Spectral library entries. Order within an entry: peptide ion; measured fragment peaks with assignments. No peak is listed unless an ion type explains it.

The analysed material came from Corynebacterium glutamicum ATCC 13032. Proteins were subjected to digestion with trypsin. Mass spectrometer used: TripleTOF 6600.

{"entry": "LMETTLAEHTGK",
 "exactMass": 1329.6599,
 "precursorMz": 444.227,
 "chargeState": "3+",
 "peaks": [[104.054, 797, "immonium M"], [110.072, 658, "immonium H"], [130.086, 267, "y1-NH3"], [204.134, 342, "y2"], [217.139, 999, "a2"], [296.134, 402, "int(HTG)"], [305.184, 579, "y3"], [424.227, 765, "y4-H2O"], [442.244, 695, "y4"], [553.278, 245, "y5-H2O"], [571.288, 478, "y5"], [624.308, 227, "y6-H2O"], [642.323, 931, "y6"], [755.401, 333, "y7"], [856.449, 262, "y8"]]}
Conf.: 0.99

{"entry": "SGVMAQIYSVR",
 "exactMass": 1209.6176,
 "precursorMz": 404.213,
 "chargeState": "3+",
 "peaks": [[129.087, 338, "y2-NH3++"], [136.075, 999, "immonium Y"], [244.128, 505, "b3"], [257.156, 360, "y2-NH3"], [274.192, 252, "y2"], [361.225, 410, "y3"], [524.286, 505, "y4"], [637.373, 168, "y5"]]}
Conf.: 0.99